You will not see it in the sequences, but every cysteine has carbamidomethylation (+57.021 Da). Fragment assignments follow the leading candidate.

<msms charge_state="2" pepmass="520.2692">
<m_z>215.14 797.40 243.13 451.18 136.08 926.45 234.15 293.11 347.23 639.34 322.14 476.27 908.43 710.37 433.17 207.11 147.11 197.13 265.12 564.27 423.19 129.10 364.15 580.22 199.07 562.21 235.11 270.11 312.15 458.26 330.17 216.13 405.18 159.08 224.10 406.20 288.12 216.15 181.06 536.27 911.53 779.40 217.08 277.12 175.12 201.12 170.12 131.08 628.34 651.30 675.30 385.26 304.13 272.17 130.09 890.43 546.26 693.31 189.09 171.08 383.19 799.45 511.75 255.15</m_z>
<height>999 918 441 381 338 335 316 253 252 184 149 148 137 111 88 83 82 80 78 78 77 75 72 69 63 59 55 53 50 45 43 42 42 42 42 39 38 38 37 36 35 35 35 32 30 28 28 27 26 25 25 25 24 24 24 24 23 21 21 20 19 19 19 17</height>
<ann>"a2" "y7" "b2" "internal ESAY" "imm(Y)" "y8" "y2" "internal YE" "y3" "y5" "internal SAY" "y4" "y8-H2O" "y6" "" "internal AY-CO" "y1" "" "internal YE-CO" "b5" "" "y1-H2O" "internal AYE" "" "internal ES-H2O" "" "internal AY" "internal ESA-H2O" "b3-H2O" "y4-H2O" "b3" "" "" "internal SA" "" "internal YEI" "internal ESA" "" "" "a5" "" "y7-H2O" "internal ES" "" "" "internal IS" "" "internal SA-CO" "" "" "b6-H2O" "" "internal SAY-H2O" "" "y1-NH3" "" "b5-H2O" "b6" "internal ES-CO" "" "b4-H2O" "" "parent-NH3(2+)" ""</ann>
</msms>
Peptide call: IESAYEISK
Est. probability: 99%
Other possibilities: none
Modified residues: none; Elemental formula: C46H74N10O17; Monoisotopic mass: 1038.5233 Da; Precursor error: +0.5 ppm; Bond coverage: 8 of 8; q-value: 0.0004; Measured neutral mass: 1038.524 Da

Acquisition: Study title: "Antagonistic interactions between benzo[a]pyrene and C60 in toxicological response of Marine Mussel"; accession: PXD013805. The sample is from Mytilus galloprovincialis. Recorded for this sample: material: digestive gland. The proteins were cleaved with trypsin. The instrument in this experiment was LTQ Orbitrap Velos.